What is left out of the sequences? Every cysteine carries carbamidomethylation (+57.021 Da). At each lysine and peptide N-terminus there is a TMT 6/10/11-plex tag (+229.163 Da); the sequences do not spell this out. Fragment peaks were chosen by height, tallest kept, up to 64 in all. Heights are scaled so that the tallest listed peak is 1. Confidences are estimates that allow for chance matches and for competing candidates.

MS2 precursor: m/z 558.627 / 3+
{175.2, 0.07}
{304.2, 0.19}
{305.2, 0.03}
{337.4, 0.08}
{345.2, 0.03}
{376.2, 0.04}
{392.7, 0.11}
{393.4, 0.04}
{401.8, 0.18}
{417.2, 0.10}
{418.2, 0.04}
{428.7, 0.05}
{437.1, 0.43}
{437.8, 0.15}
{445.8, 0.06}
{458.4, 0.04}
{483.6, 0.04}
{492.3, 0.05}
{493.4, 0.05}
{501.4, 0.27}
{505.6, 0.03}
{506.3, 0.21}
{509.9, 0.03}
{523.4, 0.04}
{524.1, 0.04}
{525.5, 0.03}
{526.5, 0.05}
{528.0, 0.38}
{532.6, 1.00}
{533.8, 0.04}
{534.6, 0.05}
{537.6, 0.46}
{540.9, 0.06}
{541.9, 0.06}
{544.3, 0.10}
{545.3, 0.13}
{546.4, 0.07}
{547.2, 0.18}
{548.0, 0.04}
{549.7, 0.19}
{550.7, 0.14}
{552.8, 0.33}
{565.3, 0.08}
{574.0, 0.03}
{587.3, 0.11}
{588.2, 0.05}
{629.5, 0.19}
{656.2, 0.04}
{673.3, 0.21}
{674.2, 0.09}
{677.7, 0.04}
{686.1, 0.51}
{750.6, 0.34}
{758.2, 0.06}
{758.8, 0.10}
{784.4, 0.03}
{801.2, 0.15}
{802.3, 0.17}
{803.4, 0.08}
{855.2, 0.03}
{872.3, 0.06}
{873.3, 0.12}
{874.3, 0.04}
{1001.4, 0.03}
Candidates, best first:
1. EVESQAQQQLER | confident
PTMs: only the fixed ones | Elemental formula: C66[13C]4H117N20[15N]O26 | Monoisotopic mass: 1672.8583 Da | Intensity explained: 46% | From protein: Voltage-dependent L-type calcium channel subunit beta-3 (Cacnb3, P54285) | Measured neutral mass: 1672.859 Da
Identified fragments: y1 = 175.2, y2 = 304.2, y3 = 417.2, y4 = 545.3, y5 = 673.3, y6 = 801.2, y7 = 872.3, y9 2+ = 544.3, b2 = 458.4, b3 = 587.3, b5 = 802.3, b6 = 873.3, b7 = 1001.4, b7 2+ = 501.4, b8 2+ = 565.3, b9 2+ = 629.5, b10 2+ = 686.1, b11 2+ = 750.6, b6 2+ or y7 2+ = 437.1, precursor-H2O 3+ = 552.8, b3 M+1 = 588.2, b5 M+1 = 803.4, b6 M+1 = 874.3

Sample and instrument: The analysed material came from Mus musculus. Protease for the digest: trypsin. Fragmented using CID. MS2 resolution: low (0.5 m/z tolerance).